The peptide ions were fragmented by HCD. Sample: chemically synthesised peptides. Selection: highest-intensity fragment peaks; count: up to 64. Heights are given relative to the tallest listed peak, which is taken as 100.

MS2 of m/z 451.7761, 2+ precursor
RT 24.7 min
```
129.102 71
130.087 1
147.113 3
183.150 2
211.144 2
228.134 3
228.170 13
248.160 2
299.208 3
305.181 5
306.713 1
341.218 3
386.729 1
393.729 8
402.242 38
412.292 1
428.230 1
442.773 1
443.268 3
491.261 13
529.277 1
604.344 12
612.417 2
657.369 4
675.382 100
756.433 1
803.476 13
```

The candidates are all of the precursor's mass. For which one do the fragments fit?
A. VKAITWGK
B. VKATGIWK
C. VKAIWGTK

C, that is, VKAIWGTK.

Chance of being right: 99%
Peak assignments:
147.113: y(1)
248.160: y(2)
305.181: y(3)
491.261: y(4)
604.344: y(5)
675.382: y(6)
803.476: y(7)
402.242: y(7)++
228.170: b(2)
299.208: b(3)
412.292: b(4)
756.433: b(7)
129.102: y(1)-H2O
130.087: y(1)-NH3
657.369: y(6)-H2O
393.729: y(7)-NH3++
211.144: b(2)-NH3
442.773: prec-H2O++
428.230: int(AIWG)